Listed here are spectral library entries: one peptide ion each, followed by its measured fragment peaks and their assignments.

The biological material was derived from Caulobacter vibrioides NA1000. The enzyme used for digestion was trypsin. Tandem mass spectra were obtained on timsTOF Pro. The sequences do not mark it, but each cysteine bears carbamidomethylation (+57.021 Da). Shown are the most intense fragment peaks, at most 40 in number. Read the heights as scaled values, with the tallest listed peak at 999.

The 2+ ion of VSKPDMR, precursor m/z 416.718
213.082 20
216.130 42
246.124 17
255.073 18
289.134 24 y2-NH3
295.509 29
306.156 447 y2
308.147 58
312.132 21
315.155 16 y5-NH3²⁺
317.190 19
318.142 19
323.670 17 y5²⁺
348.137 15
364.193 19
367.188 20 y6²⁺
367.683 20
377.211 18
410.209 29
421.171 18
421.184 35 y3
440.297 17
441.211 21
457.294 22
465.245 21
466.116 19
501.210 44 y4-NH3
501.239 18
506.275 19
518.236 999 y4
518.269 62
527.274 63 b5
573.296 14
629.300 14 y5-NH3
646.331 188 y5
648.339 28
715.350 29 y6-H2O
716.335 16 y6-NH3
733.363 332 y6
735.370 69
Est. probability: 0.99

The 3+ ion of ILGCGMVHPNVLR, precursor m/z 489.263
199.184 34
228.082 30
246.127 31
275.079 39 internal-GCG
285.130 51
330.118 82
331.127 56
388.162 43 internal-LGCG
401.765 27
406.122 31 internal-GCGM
418.248 26
429.194 47
444.260 27
448.163 27 internal-CGMV
473.281 36
483.304 31 y4-H2O
484.285 35 y4-NH3
501.314 98 y4
505.181 30
513.280 49
586.367 44
591.793 124 y10²⁺
598.366 999 y5
602.790 57
613.296 27
618.283 37
620.305 159 y11²⁺
642.243 206
681.831 27
681.855 45
699.451 61
735.425 462 y6
834.487 131 y7
835.518 26
836.497 31
873.492 26
965.540 29 y8
1022.553 209 y9
1239.602 434 y11
1353.688 322
Est. probability: 0.99

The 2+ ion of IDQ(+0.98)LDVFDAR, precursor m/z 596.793
229.116 42 b2
244.124 69
245.070 180
246.154 146 y2
261.163 67
357.171 52
358.161 339 b3
361.177 59 y3
364.740 57
368.226 53
400.842 83
425.230 41
428.747 55
443.246 57
444.246 101
456.783 54
473.230 49
480.207 61
496.701 46
497.843 88
508.246 491 y4
508.272 93
510.717 62
514.873 43
531.249 56 y9-H2O²⁺
568.261 51 b5-H2O
586.264 91 b5
587.280 50
607.315 555 y5
640.340 47
690.304 65
720.363 49
722.345 999 y6
724.330 42
835.430 810 y7
923.462 46
964.478 428 y8
1079.495 295 y9
1080.497 305 y9 iso1
1081.514 57
Est. probability: 0.99

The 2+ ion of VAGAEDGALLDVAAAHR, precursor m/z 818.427
354.209 136
355.166 123
383.210 95 y3
384.218 92
454.245 126 y4
471.279 105
486.226 131
509.237 100
525.230 131 b6-H2O
525.289 172 y5
542.261 172
554.220 139
562.924 100
570.271 110
572.239 100
581.740 113
582.642 100
583.257 136
585.290 98
600.266 226 b7
622.720 131
643.304 118 a8
653.279 126 b8-H2O
667.301 90
671.298 282 b8
694.621 103
695.627 118
699.689 98
705.371 98
733.373 200 y15²⁺
737.967 999
738.001 121
738.070 100
738.380 583
784.384 329 b9
798.407 108
820.478 118
891.494 113
966.545 213
1208.631 167 y12
Est. probability: 0.99

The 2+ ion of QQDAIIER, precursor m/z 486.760
229.135 82
256.164 45
275.170 44
298.084 47
316.094 39
330.107 85
346.208 119
346.797 48
371.193 68
372.156 229 b3
372.191 56
383.185 38
397.206 62
411.812 38
415.198 68
417.242 224 y3
417.261 42
425.697 53
428.764 47
443.190 66 b4
444.200 42
469.253 58
491.240 52
496.239 39
513.263 139
530.328 596 y4
583.349 36 y5-H2O
601.364 292 y5
601.386 91
603.376 105
632.319 46
644.301 60
699.358 40 y6-NH3
713.317 54
716.393 999 y6
717.452 50
719.387 96
848.430 49
859.433 314
861.463 36
Est. probability: 0.95